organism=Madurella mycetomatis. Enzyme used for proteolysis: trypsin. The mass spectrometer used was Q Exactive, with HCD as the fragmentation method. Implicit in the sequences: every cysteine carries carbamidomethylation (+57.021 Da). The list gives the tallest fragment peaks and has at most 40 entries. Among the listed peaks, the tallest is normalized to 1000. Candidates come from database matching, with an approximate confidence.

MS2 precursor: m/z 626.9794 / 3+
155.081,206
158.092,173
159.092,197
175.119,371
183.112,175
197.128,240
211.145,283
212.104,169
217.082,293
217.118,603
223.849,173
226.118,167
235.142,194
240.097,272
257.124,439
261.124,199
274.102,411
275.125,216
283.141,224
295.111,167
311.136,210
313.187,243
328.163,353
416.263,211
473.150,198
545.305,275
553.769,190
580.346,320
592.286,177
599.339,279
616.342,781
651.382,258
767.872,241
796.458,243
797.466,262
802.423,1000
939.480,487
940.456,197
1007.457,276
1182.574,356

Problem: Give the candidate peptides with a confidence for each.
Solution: {"AGQAQQINEHWAEQLR": 0.99}

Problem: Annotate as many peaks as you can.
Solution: 802.42 [y6]; 616.34 [y5]; 939.48 [y7]; 257.12 [b3]; 175.12 [y1]; 1182.57 [y9]; 328.16 [b4]; 545.31 [y4]; 240.10 [b3-NH3]; 767.87 [y12-NH3 2+]; 416.26 [y3]; 311.14 [b4-NH3]; 159.09 [imm(W)]; 940.46 [b9]; 158.09 [y1-NH3]

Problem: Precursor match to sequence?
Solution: m/z calculated: 626.9784. Resulting error: +1.7 ppm.

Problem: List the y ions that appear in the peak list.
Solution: y1, y3, y4, y5, y6, y7 and y9.

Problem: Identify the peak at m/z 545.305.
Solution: m/z 545.305 corresponds to y4, i.e. the last 4 residues (EQLR), charge 1+.

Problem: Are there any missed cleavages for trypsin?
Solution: The peptide contains none.